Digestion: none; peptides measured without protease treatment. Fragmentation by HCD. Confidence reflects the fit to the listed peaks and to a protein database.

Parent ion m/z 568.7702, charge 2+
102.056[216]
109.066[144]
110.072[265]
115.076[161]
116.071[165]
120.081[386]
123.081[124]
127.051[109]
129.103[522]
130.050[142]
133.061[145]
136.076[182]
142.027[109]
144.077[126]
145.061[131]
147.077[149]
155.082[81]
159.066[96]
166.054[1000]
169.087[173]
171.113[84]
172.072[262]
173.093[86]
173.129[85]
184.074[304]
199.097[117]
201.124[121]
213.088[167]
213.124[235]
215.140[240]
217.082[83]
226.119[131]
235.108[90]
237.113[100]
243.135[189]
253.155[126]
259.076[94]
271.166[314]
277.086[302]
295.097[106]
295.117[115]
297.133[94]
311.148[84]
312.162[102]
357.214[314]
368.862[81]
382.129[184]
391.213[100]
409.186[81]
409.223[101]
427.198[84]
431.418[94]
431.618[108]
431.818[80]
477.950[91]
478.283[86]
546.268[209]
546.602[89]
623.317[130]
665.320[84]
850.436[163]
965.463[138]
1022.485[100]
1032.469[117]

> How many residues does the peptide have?
11 residues in total.

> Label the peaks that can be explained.
ion	m/z
y1 +M[Oxidation]	166.054
y2 +E	295.097
y3 +S	382.129
y6 +LGL	665.320
y8 +GK	850.436
y9 +D	965.463
y10 +G	1022.485
b2 +NG	172.072
y2-H2O	277.086
a2	144.077
imm. E	102.056

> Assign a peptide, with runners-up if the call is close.
NGDGKLGLSEM[Oxidation]
Posterior probability: 0.99
Next best: n/a